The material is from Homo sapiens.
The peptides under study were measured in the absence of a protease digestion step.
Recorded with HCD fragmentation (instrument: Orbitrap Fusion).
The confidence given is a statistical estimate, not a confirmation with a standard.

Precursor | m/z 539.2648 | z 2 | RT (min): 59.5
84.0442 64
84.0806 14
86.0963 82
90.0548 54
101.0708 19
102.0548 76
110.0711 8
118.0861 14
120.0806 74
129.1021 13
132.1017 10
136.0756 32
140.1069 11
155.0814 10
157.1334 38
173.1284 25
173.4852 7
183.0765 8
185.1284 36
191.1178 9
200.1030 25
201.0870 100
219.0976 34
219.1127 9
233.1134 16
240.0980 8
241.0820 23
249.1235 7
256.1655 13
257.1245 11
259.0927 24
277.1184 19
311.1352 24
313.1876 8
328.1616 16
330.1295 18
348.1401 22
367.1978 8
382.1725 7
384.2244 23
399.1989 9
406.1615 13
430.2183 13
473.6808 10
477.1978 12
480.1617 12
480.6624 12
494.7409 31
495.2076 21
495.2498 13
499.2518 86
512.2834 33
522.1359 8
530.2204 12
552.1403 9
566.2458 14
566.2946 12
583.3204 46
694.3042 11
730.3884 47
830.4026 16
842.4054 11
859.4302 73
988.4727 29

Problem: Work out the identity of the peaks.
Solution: 90.0548 y1, 219.0976 y2, 348.1401 y3, 495.2076 y4, 566.2458 y5, 694.3042 y6, 185.1284 b2, 256.1655 b3, 384.2244 b4, 512.2834 b5, 583.3204 b6, 730.3884 b7, 859.4302 b8, 988.4727 b9, 201.0870 y2-H2O, 330.1295 y3-H2O, 477.1978 y4-H2O, 367.1978 b4-NH3, 566.2946 b6-NH3, 842.4054 b8-NH3, 157.1334 a2, 191.1178 AF-CO internal, 200.1030 AQ internal, 219.1127 AF internal, 241.0820 EE-H2O internal, 249.1235 FE-CO internal, 257.1245 QQ internal, 259.0927 EE internal, 277.1184 FE internal, 313.1876 LAQ internal, 328.1616 AQQ internal, 399.1989 AQQA internal, 406.1615 FEE internal, 84.0442 imm. E-H2O, 86.0963 imm. L/I, 101.0708 imm. Q, 102.0548 imm. E, 120.0806 imm. F

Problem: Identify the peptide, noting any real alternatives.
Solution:
1. ALAQQAFEEA [99%]

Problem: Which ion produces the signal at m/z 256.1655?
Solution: m/z 256.1655 corresponds to b3, i.e. the first 3 residues (ALA), charge 1+.

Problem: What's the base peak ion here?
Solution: The peak at m/z 201.0870 is y2-H2O: the last 2 residues (EA), charge 1+ after loss of water.

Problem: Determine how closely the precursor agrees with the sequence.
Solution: Against the calculated m/z of 539.2642, the error is +1.1 ppm.